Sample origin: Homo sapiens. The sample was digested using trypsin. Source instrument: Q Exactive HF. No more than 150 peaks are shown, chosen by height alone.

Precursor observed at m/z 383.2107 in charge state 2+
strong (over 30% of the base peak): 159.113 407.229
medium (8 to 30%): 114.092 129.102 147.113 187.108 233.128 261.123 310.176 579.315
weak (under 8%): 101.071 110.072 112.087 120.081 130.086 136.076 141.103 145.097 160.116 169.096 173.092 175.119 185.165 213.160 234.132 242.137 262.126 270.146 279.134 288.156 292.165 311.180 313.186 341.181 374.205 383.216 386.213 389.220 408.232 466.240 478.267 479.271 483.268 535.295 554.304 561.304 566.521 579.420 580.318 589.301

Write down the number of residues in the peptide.
7 residues.

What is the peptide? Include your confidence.
  SVTAPYK (99%)

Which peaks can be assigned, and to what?
129.10 y1-H2O+, 130.09 y1-NH3+, 136.08 imm(Y), 145.10 TA-CO internal, 147.11 y1+, 159.11 a2+, 160.12 a2+ isotope, 169.10 b2-H2O+, 173.09 TA internal, 187.11 b2+, 233.13 PY-CO internal, 234.13 PY-CO internal isotope, 261.12 PY internal, 262.13 PY internal isotope, 270.15 b3-H2O+, 288.16 b3+, 292.17 y2-H2O+, 310.18 y2+, 311.18 y2+ isotope, 341.18 b4-H2O+, 374.21 prec-H2O++, 389.22 y3-H2O+, 407.23 y3+, 408.23 y3+ isotope, 478.27 y4+, 479.27 y4+ isotope, 561.30 y5-H2O+, 579.32 y5+, 580.32 y5+ isotope

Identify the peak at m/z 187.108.
m/z 187.108 is labelled b2+, which refers to the first 2 residues (SV), charge 1+.

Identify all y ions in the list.
y1, y2, y3, y4 and y5.

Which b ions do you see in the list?
b2 and b3.

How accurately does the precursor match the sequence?
That is an error of 0.0 ppm, since the calculated m/z is 383.2107.